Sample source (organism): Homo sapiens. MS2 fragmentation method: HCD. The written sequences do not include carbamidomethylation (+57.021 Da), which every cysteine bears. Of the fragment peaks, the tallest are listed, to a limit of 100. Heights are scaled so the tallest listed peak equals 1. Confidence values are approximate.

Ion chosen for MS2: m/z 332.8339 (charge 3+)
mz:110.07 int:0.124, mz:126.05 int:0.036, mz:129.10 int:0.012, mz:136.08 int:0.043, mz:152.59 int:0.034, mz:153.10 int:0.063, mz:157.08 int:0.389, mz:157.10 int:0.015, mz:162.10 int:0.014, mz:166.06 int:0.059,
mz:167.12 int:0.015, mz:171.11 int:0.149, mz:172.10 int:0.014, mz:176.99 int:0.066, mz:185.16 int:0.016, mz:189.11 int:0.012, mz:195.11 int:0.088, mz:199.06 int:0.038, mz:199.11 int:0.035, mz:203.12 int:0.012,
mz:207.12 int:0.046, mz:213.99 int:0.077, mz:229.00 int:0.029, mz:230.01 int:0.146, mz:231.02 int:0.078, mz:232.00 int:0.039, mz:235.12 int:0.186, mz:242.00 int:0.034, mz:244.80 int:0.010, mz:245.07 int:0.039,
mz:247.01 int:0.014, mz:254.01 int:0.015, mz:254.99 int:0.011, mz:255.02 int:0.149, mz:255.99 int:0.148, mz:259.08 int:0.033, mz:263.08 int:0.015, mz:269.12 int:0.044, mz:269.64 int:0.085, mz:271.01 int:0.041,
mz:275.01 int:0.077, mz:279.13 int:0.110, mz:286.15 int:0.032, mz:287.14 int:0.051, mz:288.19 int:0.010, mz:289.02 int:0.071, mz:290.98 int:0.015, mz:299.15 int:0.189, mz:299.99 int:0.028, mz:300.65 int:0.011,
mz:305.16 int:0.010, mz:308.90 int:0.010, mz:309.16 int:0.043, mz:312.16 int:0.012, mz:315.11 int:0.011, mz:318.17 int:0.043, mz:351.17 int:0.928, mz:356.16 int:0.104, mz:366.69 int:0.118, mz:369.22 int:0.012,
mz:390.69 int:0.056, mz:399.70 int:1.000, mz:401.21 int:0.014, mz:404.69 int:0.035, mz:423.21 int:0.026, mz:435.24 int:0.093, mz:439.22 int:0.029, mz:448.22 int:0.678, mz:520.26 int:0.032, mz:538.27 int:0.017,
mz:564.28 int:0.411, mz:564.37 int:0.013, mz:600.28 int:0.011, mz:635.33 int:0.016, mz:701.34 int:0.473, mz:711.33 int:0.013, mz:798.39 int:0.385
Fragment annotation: 279.13 -> y2 +PY; 435.24 -> y3 +R; 564.28 -> y4 +E; 701.34 -> y5 +H; 351.17 -> y5++; 798.39 -> y6 +P; 399.70 -> y6++; 448.22 -> y7++ +P; 299.15 -> y7+++; 199.11 -> b2 +TP; 390.69 -> y6-H2O++; 439.22 -> y7-H2O++; 171.11 -> a2; 167.12 -> internal PP-CO; 195.11 -> internal PP; 207.12 -> internal PH-CO; 235.12 -> internal PH; 286.15 -> internal ER; 423.21 -> internal HER; 520.26 -> internal PHER; 110.07 -> Imm-H; 136.08 -> Imm-Y
Match: TPPHERPY - confident, 99%
PTMs: none; Elemental formula: C45H65N13O13; Error: -2.6 ppm; Cleavages seen: 6 of 7; Protein match: Early growth response protein 1 (EGR1, P18146); Protein positions: 331-338; Protein's organism: Homo sapiens; Measured neutral mass: 995.480 Da